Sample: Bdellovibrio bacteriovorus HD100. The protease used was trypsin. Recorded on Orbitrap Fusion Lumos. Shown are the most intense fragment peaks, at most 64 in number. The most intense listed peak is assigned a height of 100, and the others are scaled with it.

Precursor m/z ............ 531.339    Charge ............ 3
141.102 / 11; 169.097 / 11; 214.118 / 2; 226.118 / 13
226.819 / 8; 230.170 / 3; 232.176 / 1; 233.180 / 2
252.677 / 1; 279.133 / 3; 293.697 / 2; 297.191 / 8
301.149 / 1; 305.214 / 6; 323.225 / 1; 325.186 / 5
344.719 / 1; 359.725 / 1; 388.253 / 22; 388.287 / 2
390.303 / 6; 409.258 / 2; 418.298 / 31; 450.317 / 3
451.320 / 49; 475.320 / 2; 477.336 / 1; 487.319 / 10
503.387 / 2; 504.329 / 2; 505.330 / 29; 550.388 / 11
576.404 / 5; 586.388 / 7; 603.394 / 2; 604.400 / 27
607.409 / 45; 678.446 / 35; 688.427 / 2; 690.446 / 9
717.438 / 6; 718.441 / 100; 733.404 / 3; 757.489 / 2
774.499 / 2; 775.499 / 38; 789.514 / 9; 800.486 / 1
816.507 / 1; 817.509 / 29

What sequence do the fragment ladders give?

Converting the precursor at m/z 531.339 (3+) to neutral mass gives 1590.995 Da.

y ladder as read from the C-terminus, with water plus a proton (19.018) as the base:
y1 451.320: +432.302 = K(+304.21)
y2 550.388: +99.068 = V
y3 607.409: +57.021 = G
y4 678.446: +71.037 = A
y5 775.499: +97.053 = P
Difference between MH+ and the last y ion: 816.50 = a stretch that the mass alone does not identify

b ladder (N-terminus first), start = proton (1.007):
b1 418.298: +417.291 = L/I with the terminal +304.21
b2 505.330: +87.032 = S
b3 604.400: +99.070 = V
b4 718.441: +114.041 = N
b5 817.509: +99.068 = V

The spectrum matches (tmtpro)-LSVNVPAGVK(tmtpro), whose calculated mass is 1590.995 Da. The masses do not tell L from I, so that choice is not read from the ladders.

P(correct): 99%
Explained peaks: 141.102 [internal PA-CO] | 169.097 [internal PA] | 214.118 [internal VN] | 226.118 [internal PAG] | 301.149 [internal SVN] | 305.214 [cleaved tag] | 325.186 [internal VPAG] | 388.253 [y5++] | 390.303 [a1] | 418.298 [b1] | 451.320 [y1] | 477.336 [a2] | 487.319 [b2-H2O] | 505.330 [b2] | 550.388 [y2] | 576.404 [a3] | 586.388 [b3-H2O] | 604.400 [b3] | 607.409 [y3] | 678.446 [y4] | 690.446 [a4] | 718.441 [b4] | 775.499 [y5] | 789.514 [a5] | 800.486 [b5-NH3] | 817.509 [b5]